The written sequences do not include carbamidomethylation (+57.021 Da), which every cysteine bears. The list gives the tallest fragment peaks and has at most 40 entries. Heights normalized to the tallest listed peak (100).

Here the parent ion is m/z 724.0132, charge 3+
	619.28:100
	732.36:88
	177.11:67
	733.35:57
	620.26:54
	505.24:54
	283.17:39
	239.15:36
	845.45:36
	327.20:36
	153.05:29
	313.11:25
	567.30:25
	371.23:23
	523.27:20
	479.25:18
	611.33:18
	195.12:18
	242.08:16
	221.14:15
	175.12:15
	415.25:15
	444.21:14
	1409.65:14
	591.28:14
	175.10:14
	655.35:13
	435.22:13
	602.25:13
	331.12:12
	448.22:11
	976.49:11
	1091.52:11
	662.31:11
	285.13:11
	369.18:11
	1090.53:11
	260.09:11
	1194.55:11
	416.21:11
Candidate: GDSALFAVN[Deamidated]GFNMLINGGSER, probability 90%; GDSALFAVNGFN[Deamidated]MLINGGSER, probability 5%
Elemental formula: C93H144N26O32S
Calculated monoisotopic mass: 2169.0161 Da
Error: +0.8 ppm
Cleavages seen: 14 of 20
Protein match: Microtubule-associated protein 1B (MAP1B, P46821)
Species: Homo sapiens
Residues whose order the peaks leave open: G1-S3, N9-F11, G18-E20
Labelled peaks, taking the likeliest candidate:
175.12  y1+
242.08  b3-H2O+
260.09  b3+
313.11  b4-H2O+
331.12  b4+
416.21  a5+
444.21  b5+
448.22  y4+
505.24  y5+
591.28  b6+
602.25  y6-NH3+
619.28  y6+
662.31  b7+
732.36  y7+
845.45  y8+
976.49  y9+
1090.53  y10+
1194.55  b12+
1409.65  y13+

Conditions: Organism: Homo sapiens. The sample: strain: A549; material: cells; treatment: TNF-alpha; extract: FLAG-TNF receptor complex pull-down, in-gel digestion; method: SILAC labelling; fraction: 1. enzyme=trypsin. The data were collected using HCD fragmentation.